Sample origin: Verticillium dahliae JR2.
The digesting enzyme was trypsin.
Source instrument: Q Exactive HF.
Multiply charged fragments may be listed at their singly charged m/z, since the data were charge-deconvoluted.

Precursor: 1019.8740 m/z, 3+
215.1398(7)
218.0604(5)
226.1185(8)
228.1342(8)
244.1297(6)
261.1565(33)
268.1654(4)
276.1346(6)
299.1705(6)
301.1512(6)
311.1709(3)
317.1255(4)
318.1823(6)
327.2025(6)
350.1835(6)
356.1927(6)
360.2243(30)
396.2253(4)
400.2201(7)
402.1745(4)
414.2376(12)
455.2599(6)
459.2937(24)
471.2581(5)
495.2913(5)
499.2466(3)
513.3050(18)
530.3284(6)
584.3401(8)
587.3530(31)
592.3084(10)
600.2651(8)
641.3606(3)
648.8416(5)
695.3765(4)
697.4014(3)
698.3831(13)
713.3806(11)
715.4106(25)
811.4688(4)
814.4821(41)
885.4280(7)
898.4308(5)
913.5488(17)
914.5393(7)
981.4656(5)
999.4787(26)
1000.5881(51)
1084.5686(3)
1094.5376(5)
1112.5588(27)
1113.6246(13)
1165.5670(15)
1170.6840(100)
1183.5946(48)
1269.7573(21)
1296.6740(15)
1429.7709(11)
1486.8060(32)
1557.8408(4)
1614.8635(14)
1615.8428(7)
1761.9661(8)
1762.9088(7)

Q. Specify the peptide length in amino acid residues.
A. 31 residues.

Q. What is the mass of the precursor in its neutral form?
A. The neutral mass is 3056.600 Da, from (m/z − 1.00728) × 3.

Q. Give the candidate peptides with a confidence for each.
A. ITAQVAEGDNIAIFGAGC(cam)VGLSVVQGAVVNK
Estimated probability: 0.99
Could also be: none close

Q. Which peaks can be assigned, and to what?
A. 215.1398: b2, 218.0604: internal GC(cam), 228.1342: internal QV, 244.1297: y2-17, 261.1565: y2, 268.1654: b3-18, 276.1346: internal FGA, 299.1705: internal AQV, 301.1512: internal TAQ, 317.1255: internal GC(cam)V, 318.1823: internal IFG, 327.2025: internal VVQ, 356.1927: internal VQGA, 360.2243: y3, 396.2253: b4-18, 400.2201: internal TAQV, 414.2376: b4, 459.2937: y4, 495.2913: b5-18, 513.3050: b5, 530.3284: y5, 584.3401: b6, 587.3530: y6, 695.3765: b7-18, 698.3831: y7-17, 713.3806: b7, 715.4106: y7, 814.4821: y8, 885.4280: b9, 913.5488: y9, 981.4656: b10-18, 999.4787: b10, 1000.5881: y10, 1084.5686: a11, 1094.5376: b11-18, 1112.5588: b11, 1170.6840: y12, 1183.5946: b12, 1269.7573: y13, 1296.6740: b13, 1429.7709: y14, 1486.8060: y15, 1557.8408: y16, 1614.8635: y17

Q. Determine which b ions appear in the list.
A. b2, b4, b5, b6, b7, b9, b10, b11, b12 and b13.